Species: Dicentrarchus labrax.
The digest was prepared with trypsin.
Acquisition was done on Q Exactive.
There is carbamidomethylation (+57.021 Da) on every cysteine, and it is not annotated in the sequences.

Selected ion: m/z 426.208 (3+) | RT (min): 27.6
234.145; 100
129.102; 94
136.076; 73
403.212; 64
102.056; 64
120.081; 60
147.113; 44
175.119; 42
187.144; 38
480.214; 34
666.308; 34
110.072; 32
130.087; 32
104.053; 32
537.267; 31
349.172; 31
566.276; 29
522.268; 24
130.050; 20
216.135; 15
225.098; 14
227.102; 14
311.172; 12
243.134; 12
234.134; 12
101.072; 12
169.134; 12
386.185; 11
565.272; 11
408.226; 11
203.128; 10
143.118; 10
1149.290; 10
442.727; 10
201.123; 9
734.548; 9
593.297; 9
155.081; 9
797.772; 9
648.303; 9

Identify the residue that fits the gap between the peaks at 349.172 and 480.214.
The spacing of 131.042 matches methionine (M), whose residue mass is 131.040.

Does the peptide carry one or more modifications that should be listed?
No reportable modification.

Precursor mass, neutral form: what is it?
(m/z − 1.00728) × 3 = 1275.602 Da.

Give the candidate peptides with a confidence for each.
  EAKPEELMDSK (99%)

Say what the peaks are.
a1 102.06
M immonium 104.05
y1-H2O 129.10
y1-NH3 130.09
y1 147.11
y2-H2O 216.14
internal PE 227.10
y2 234.15
internal EL 243.13
b3-H2O 311.17
y3 349.17
b4-H2O 408.23
y4 480.21
b5-H2O 537.27
y5 593.30
b6-H2O 666.31